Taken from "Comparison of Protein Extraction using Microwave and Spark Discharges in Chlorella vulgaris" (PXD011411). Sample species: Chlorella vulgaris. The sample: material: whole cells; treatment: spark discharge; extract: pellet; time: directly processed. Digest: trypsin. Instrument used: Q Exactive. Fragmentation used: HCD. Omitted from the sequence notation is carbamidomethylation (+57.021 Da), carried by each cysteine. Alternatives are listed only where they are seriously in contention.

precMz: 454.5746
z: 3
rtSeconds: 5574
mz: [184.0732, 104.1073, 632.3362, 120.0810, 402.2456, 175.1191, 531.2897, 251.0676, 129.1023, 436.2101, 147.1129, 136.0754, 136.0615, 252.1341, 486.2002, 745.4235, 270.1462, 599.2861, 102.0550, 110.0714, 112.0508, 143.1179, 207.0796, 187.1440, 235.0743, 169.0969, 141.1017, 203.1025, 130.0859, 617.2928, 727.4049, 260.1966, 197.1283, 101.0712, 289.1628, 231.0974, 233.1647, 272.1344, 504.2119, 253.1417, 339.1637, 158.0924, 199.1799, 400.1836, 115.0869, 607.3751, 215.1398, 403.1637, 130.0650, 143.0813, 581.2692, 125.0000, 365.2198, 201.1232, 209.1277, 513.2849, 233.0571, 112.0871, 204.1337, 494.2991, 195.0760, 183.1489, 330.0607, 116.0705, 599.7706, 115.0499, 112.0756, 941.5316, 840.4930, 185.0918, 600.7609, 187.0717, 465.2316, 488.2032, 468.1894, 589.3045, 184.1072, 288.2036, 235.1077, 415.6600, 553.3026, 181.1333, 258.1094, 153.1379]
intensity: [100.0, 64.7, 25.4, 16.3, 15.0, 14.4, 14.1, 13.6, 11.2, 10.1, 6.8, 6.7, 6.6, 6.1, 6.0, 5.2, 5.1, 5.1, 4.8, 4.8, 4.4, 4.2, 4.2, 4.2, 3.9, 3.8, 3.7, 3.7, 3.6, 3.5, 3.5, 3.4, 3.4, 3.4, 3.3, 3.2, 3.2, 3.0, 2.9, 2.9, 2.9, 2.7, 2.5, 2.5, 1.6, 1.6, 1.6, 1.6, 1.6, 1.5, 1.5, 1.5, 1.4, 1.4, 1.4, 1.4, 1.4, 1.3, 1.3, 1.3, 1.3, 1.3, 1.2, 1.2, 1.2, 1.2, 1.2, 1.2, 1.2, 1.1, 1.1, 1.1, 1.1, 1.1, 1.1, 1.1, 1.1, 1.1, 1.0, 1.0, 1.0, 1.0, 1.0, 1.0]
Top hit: M(ox)SPATLLTELNR [almost certain, 99%]
Chemical formula: C57H100N16O20S
Calculated monoisotopic mass: 1360.7021 Da
Precursor error: -0.1 ppm
Share of listed intensity explained: 29%
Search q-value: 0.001
From protein: argininosuccinate synthase (D9Q98_007707, A0A9D4YTS3)
Species: Chlorella vulgaris
Peak labels: 175.12 (y1 +R), 289.16 (y2 +N), 402.25 (y3 +L), 531.29 (y4 +E), 632.34 (y5 +T), 745.42 (y6 +L), 235.07 (b2 +M(ox)S), 403.16 (b4 +PA), 504.21 (b5 +T), 617.29 (b6 +L), 158.09 (y1-NH3), 272.13 (y2-NH3), 727.40 (y6-H2O), 840.49 (y7-H2O), 941.53 (y8-H2O), 339.16 (b4-CH4SO), 486.20 (b5-H2O), 599.29 (b6-H2O), 207.08 (a2), 589.30 (a6), 252.13 (internal PAT-H2O), 270.15 (internal PAT), 102.06 (imm E), 112.09 (imm R-NH3)